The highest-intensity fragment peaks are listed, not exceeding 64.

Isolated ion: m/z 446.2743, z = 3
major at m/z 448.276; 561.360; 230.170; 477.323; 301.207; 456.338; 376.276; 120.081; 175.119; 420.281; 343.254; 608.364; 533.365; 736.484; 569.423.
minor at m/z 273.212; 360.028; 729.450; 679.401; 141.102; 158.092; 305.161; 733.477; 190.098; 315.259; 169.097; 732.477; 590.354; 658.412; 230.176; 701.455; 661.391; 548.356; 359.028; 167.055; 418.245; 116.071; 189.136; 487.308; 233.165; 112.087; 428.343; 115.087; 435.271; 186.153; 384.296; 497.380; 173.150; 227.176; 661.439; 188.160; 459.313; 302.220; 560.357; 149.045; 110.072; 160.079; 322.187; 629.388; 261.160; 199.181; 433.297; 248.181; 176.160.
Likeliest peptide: [TMT6plex]-AFLPAMTK[TMT6plex] (very high, 99%)
Modified residues: a TMT 6/10/11-plex tag on the N-terminus and a TMT 6/10/11-plex tag on K8 | Intensity explained: 65% | Cleavages seen: 7 of 7 | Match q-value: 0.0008 | Protein match: Estradiol 17-beta-dehydrogenase 11 (HSD17B11, Q8NBQ5) | Position in protein: 154-161 | Measured neutral mass: 1335.801 Da | Order taken from the database: none
Ions assigned: y1+ = 376.276, y2+ = 477.323, y3+ = 608.364, y4+ = 679.401, b1+ = 301.207, b2+ = 448.276, b3+ = 561.360, b4+ = 658.412, b5+ = 729.450, y2-H2O+ = 459.313, y3-H2O+ = 590.354, y4-H2O+ = 661.391, a1+ = 273.212, a2+ = 420.281, a3+ = 533.365, a5+ = 701.455, int PA-CO = 141.102, int PA = 169.097, int FL-CO = 233.165, int FL = 261.160, imm F = 120.081, intact tag = 230.170

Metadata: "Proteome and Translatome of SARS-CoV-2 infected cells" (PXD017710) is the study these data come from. The sample comes from Homo sapiens. Digestion: trypsin. Instrument and fragmentation method: Q Exactive HF, HCD.